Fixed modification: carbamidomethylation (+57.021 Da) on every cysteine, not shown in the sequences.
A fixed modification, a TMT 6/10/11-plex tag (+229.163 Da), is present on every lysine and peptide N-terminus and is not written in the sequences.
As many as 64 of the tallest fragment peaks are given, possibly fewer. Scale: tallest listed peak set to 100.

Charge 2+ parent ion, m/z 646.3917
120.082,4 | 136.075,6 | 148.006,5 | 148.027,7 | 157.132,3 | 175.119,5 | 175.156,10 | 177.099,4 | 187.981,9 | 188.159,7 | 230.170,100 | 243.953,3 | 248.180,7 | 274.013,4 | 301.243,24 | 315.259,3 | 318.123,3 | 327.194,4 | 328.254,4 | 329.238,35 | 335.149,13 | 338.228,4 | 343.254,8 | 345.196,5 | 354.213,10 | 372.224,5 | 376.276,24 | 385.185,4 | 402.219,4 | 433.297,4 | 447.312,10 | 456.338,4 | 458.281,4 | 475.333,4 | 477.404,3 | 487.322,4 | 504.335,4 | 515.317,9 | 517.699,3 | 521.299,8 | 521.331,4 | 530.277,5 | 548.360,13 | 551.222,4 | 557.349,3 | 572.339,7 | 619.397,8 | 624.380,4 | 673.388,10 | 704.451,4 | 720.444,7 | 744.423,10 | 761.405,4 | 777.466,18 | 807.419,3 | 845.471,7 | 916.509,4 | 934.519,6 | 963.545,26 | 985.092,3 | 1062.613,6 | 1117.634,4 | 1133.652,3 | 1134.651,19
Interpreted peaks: intact tag at 230.170, a(1) at 301.243, b(1) at 329.238, y(1) at 376.276, y(2) at 447.312, a(2) at 487.322, b(2) at 515.317, y(3) at 548.360, b(3) at 572.339, y(4) at 619.397, b(4) at 673.388, y(5) at 720.444, b(5) at 744.423, y(6) at 777.466, b(6) at 845.471, b(7) at 916.509, y(7) at 963.545
Leading candidate: VWGTATAK
Confidence in the match: 0.99
Modified residues: only the fixed ones | Elemental formula: C54[13C]8H100N12[15N]2O15 | Calculated mass: 1290.7702 Da | Mass error: -1.0 ppm | Share of listed intensity explained: 56% | Measured neutral mass: 1290.769 Da | Residues the ladder does not order: none

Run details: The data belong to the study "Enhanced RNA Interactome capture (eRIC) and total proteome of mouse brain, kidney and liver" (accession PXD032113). Source organism: Mus musculus. The sample: strain: C57BL/6J; genotype: wild type. Enzyme used for proteolysis: trypsin. Mass spectrometer used: Orbitrap Fusion Lumos.